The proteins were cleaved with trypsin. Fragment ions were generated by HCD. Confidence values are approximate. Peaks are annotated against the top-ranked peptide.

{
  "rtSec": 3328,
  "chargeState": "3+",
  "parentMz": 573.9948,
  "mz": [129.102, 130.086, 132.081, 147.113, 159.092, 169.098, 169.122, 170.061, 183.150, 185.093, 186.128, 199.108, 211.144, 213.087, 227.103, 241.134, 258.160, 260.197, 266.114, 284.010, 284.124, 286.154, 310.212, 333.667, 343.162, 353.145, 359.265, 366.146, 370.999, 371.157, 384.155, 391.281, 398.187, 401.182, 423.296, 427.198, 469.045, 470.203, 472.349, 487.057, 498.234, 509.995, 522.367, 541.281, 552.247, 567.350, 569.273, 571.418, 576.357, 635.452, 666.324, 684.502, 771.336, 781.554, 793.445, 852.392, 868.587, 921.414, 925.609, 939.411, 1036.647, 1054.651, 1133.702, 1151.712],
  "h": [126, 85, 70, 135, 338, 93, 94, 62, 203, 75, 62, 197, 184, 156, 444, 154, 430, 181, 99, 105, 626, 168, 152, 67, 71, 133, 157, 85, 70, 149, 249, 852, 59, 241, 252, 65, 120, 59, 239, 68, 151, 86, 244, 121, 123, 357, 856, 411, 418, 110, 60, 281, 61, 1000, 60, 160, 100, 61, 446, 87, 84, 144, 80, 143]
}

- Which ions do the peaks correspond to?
  y1-H2O (129.102), y1-NH3 (130.086), y1 (147.113), Imm-W (159.092), internal PA (169.098), internal PL-CO (183.150), internal SP (185.093), internal PE-CO (199.108), internal PL (211.144), internal DP (213.087), internal PE (227.103), a2 (258.160), y2 (260.197), internal DPA (284.124), b2 (286.154), internal PLV (310.212), y3 (359.265), internal PEGS (371.157), y7++ (391.281), b3 (401.182), internal PLVL (423.296), y4 (472.349), b4 (498.234), internal PLVLV (522.367), a5 (541.281), y11-H2O++ (567.350), b5 (569.273), y5 (571.418), y11++ (576.357), internal PLVLVL (635.452), b6 (666.324), y6 (684.502), y7 (781.554), b8 (852.392), y8 (868.587), b9-H2O (921.414), y9 (925.609), y10-H2O (1036.647), y10 (1054.651), y11-H2O (1133.702), y11 (1151.712)

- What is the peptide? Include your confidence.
  WVDPAPEGSPLVLVLK
Est. probability: 99%

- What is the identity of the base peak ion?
  The m/z 781.554 peak is y7, meaning the last 7 residues (PLVLVLK), charge 1+.

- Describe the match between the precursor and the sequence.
  Calculated m/z 573.9942 implies an error of +1.1 ppm.